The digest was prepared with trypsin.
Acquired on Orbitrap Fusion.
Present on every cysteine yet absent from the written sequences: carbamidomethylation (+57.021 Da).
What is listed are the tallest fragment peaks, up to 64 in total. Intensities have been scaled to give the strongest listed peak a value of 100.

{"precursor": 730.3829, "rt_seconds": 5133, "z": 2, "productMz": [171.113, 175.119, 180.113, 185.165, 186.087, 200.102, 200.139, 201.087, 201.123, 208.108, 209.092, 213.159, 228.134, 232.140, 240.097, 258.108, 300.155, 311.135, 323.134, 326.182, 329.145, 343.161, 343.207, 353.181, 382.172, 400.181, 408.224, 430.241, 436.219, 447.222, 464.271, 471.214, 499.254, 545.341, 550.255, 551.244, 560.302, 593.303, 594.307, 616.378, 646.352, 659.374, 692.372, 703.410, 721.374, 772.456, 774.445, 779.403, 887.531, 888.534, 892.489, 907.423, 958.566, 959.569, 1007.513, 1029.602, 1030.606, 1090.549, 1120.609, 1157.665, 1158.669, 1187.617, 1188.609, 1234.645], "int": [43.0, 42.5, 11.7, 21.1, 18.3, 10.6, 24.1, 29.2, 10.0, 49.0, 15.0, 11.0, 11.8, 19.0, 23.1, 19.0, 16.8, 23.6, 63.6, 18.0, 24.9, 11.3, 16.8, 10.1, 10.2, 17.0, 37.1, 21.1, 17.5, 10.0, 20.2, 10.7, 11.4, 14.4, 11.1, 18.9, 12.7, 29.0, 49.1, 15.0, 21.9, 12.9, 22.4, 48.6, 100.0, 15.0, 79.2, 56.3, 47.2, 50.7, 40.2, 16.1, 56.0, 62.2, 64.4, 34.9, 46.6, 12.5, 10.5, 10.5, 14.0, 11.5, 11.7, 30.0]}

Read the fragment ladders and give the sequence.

For the precursor at m/z 730.3829 in charge state 2+, the neutral mass is 1458.751 Da.

From the C-terminus, the y series, with water plus one proton (19.018) as its origin:
y1 175.119: +156.101 = R
y3 343.207: +168.088 = a gap (could be A + P, in either order)
y4 430.241: +87.034 = S
y5 593.303: +163.062 = Y
y6 692.372: +99.069 = V
y7 779.403: +87.031 = S
y8 892.489: +113.086 = L/I
y9 1007.513: +115.024 = D
y10 1120.609: +113.096 = L/I
y11 1234.645: +114.036 = N
Spacing between the final y ion and MH+: 225.11 = a gap (could be P + Q, in either order)

The steps fix <225.11>NLDLSVYS<168.088>R, where a mass stands for residues that they leave open. Leu and Ile weigh the same, so both are written L.

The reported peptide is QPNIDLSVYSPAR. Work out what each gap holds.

Gap 225.11 -> QP (225.111)
Gap 168.088 -> PA (168.090)
The peptide's calculated mass is 1458.747 Da.

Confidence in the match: very high, 99%
Annotation: y1+ at 175.12; y3+ at 343.21; y4+ at 430.24; y5+ at 593.30; y6+ at 692.37; y7+ at 779.40; y8+ at 892.49; y9+ at 1007.51; y10+ at 1120.61; y11+ at 1234.65; y3-NH3+ at 326.18; b2-H2O+ at 208.11; b2-NH3+ at 209.09; b3-NH3+ at 323.13; b4-NH3+ at 436.22; b5-H2O+ at 550.26; b5-NH3+ at 551.24; prec-H2O++ at 721.37; int. NID at 343.16; int. VYSP at 447.22
Probably mixed in: VAEQAALASASLIGR [z=2] - b2+ at 171.11; y2+ at 232.14; b3+ at 300.16; b5+ at 499.25; y5+ at 545.34; y6+ at 616.38; y7+ at 703.41; y8+ at 774.45; y9+ at 887.53; y10+ at 958.57; y11+ at 1029.60; y12+ at 1157.67